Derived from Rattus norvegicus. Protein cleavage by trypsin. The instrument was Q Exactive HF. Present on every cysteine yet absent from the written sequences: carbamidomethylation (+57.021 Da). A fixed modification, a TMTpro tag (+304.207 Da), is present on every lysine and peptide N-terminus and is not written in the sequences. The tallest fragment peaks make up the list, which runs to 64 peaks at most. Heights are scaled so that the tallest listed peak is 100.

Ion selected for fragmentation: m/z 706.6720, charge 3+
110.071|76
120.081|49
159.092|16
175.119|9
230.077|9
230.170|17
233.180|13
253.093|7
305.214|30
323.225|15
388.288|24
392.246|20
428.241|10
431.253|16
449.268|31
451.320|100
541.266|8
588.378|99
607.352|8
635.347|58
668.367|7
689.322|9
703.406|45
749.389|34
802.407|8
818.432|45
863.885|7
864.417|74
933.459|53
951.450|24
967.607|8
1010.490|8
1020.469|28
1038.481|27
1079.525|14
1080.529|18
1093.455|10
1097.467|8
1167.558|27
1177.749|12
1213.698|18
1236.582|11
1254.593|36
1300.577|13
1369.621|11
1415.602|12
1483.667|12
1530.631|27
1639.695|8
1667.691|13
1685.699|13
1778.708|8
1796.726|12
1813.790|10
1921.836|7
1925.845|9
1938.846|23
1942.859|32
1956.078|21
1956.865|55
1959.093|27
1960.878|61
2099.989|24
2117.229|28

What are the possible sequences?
{"SGWNDSSFDDDHK": "confident"}

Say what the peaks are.
110.071 (H immonium), 120.081 (F immonium), 159.092 (W immonium), 230.077 (int ND), 253.093 (int DH), 305.214 (tag ion), 392.246 (b1), 431.253 (b2-H2O), 449.268 (b2), 451.320 (y1), 588.378 (y2), 607.352 (a3), 635.347 (b3), 703.406 (y3), 749.389 (b4), 818.432 (y4), 863.885 (y12^2+), 864.417 (b5), 933.459 (y5), 951.450 (b6), 1010.490 (a7), 1020.469 (b7-H2O), 1038.481 (b7), 1080.529 (y6), 1167.558 (y7), 1236.582 (y8-H2O), 1254.593 (y8), 1300.577 (b9), 1369.621 (y9), 1415.602 (b10), 1483.667 (y10), 1530.631 (b11), 1639.695 (a12), 1667.691 (b12)

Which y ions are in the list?
y1, y2, y3, y4, y5, y6, y7, y8, y9, y10 and y12.

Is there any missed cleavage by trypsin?
Zero missed sites.